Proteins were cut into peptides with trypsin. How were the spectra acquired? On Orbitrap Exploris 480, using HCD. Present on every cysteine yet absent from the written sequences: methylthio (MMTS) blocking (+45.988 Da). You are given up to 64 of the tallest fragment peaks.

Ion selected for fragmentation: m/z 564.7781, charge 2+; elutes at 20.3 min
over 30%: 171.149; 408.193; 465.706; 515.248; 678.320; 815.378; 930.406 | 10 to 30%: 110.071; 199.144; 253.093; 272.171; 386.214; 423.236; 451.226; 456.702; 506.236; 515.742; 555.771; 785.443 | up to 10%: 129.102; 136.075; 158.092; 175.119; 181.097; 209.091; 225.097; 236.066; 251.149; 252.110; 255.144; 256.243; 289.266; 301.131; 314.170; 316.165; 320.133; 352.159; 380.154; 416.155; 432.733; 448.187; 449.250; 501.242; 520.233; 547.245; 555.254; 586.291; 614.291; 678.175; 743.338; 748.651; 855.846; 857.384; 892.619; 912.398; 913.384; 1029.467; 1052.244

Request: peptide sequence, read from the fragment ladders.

Precursor at m/z 564.7781 and 2+, hence neutral mass 1127.542 Da.

y series, reading in from the C-terminus, initial value water plus a proton (19.018):
y1 175.119: +156.101 = R
y2 272.171: +97.052 = P
y3 386.214: +114.043 = N
y5 678.320: +292.106 = possibly E + Y
y6 815.378: +137.058 = H
y7 930.406: +115.028 = D
y8 1029.467: +99.061 = V
Gap from the last y ion to MH+: 99.08 = V

b ions: N-terminus first, starting mass one proton (1.007):
b2 199.144: +198.137 = tentatively V + V
b3 314.170: +115.026 = D
b4 451.226: +137.056 = H
b5 614.291: +163.065 = Y
b6 743.338: +129.047 = E
b7 857.384: +114.046 = N
MH+ less water exceeds the last b ion by 253.15, corresponding to possibly P + R

The spectrum matches VVDHYENPR, whose calculated mass is 1127.536 Da.

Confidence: 99%
Fragment ions: {"immonium H": 110.071, "immonium Y": 136.075, "y1-NH3": 158.092, "a2": 171.149, "y1": 175.119, "b2": 199.144, "internal-DH-CO": 225.097, "internal-DH": 253.093, "y2-NH3": 255.144, "y2": 272.171, "internal-HY": 301.131, "b3": 314.170, "internal-VDH": 352.159, "y3": 386.214, "y6^2": 408.193, "internal-DHY": 416.155, "a4": 423.236, "b4": 451.226, "y7-H2O^2": 456.702, "y7^2": 465.706, "y8-H2O^2": 506.236, "precursor-H2O^2": 555.771, "b5": 614.291, "y5": 678.320, "b6": 743.338, "y6": 815.378, "b7": 857.384, "y7-H2O": 912.398, "y7-NH3": 913.384, "y7": 930.406, "y8": 1029.467}